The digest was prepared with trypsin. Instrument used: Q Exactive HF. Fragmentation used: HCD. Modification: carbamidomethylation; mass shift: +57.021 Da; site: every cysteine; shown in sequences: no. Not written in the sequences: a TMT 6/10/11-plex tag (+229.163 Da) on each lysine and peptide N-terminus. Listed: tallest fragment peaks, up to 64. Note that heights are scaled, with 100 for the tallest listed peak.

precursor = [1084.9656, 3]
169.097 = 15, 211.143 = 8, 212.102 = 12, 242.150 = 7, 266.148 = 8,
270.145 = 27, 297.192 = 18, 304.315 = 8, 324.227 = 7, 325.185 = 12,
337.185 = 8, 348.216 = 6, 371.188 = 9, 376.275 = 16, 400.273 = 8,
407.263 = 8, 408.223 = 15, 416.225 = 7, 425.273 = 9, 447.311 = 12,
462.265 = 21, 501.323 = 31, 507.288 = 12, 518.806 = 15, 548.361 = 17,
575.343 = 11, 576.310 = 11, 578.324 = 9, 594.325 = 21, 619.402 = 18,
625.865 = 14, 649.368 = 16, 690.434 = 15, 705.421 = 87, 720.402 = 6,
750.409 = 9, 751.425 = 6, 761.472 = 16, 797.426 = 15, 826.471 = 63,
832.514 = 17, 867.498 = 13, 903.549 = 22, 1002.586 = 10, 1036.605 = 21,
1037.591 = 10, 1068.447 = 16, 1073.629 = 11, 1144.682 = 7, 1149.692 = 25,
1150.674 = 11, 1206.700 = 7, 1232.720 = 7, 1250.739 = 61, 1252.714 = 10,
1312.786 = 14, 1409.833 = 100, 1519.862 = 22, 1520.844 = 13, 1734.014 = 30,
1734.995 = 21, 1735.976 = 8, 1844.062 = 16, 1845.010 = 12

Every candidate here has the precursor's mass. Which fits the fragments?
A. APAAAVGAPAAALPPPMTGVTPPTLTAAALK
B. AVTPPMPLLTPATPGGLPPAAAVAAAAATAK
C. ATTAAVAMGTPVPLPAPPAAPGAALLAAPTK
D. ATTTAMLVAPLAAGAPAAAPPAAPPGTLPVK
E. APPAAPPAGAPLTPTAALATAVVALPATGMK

AVTPPMPLLTPATPGGLPPAAAVAAAAATAK, candidate B. Looking at matched b and y ions, we get 2 for A, 21 for B, 1 for C, 1 for D and 1 for E.

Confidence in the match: confident, 99%
Labelled peaks:
376.275,y1
447.311,y2
548.361,y3
619.402,y4
690.434,y5
761.472,y6
832.514,y7
903.549,y8
1144.682,y11
1312.786,y13
1409.833,y14
705.421,y14 2+
1734.014,y18
400.273,b2
501.323,b3
826.471,b6
1036.605,b8
1149.692,b9
1250.739,b10
1519.862,b13
1844.062,b17
1232.720,b10-H2O
169.097,internal PA
211.143,internal PL
212.102,internal PGG
242.150,internal AAV
266.148,internal PPA
270.145,internal TPA
324.227,internal PLL
325.185,internal PGGL
337.185,internal PPAA
408.223,internal PPAAA
425.273,internal PLLT